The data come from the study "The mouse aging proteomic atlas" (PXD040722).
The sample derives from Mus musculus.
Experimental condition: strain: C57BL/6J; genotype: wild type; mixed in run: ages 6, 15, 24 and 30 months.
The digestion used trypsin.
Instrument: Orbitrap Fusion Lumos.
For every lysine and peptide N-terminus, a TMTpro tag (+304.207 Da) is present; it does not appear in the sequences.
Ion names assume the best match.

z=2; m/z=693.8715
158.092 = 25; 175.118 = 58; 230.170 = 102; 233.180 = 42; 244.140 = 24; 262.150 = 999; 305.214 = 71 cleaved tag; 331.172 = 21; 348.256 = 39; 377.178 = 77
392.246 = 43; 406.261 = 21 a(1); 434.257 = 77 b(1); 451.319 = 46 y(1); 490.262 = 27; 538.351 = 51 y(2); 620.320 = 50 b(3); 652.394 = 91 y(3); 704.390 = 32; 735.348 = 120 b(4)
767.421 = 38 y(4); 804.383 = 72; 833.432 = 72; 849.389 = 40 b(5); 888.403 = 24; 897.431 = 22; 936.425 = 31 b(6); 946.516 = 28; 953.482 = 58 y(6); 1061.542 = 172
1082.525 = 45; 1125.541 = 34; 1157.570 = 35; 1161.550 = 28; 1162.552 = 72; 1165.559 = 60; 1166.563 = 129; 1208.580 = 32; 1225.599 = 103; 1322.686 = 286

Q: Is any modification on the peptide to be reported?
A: No, none.

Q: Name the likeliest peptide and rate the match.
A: EGEDNSK, probability 0.99